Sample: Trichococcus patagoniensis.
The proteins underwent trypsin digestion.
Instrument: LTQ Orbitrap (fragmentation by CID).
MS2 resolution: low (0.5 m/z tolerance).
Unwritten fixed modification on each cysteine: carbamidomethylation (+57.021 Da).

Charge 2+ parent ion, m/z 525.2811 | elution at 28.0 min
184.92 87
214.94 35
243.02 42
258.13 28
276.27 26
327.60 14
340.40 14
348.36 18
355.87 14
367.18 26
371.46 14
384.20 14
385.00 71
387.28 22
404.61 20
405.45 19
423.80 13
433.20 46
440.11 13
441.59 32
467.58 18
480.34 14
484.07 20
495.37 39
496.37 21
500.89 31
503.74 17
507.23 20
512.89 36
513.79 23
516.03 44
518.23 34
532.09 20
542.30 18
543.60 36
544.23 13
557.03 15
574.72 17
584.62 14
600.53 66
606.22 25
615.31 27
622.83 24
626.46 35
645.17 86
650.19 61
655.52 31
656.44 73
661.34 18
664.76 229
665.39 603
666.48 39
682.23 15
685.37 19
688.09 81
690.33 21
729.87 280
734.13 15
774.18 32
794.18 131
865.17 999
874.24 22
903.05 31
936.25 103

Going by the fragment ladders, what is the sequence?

Precursor m/z 525.2811 at 2+ works out to 1048.548 Da neutral mass.

y ions read from the C-terminal end; the starting point is water plus a proton (19.018):
y ion 518.23: +499.21 = an open gap
y ion 665.39: +147.16 = F
y ion 794.18: +128.79 = E
y ion 865.17: +70.99 = A
y ion 936.25: +71.08 = A
The whole peptide (MH+) lies 113.30 above the last y ion, matching L/I

b series, read from the N-terminus, starting from a proton (1.007):
b2 184.92: +183.91 = a gap that fits A + L/I, or P + S (order open)
b4 385.00: +200.08 = a gap that fits A + E, or L/I + S, or T + V (order open)
b5 532.09: +147.09 = F
b6 645.17: +113.08 = L/I
b7 774.18: +129.01 = E
Last b ion to MH+ minus water: 257.36 = a gap that fits A + W, or C(+57.02) + P, or E + K/Q, or R + T (order open)

Reading, N- to C-terminus: LAAEFLE{257.36} (unresolved stretches are given as masses). L is written for L/I.

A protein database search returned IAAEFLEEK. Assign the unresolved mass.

EK weighs 257.138, for the gap of 257.36.
Whole peptide: calculated 1048.544 Da, measured 1048.548.

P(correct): 0.99
Fragment matches: y4 = 518.23; y5 = 665.39; y6 = 794.18; y7 = 865.17; y7^2 = 433.20; y8 = 936.25; b2 = 184.92; b4 = 385.00; b5 = 532.09; b6 = 645.17; b7 = 774.18; y5 isotope = 666.48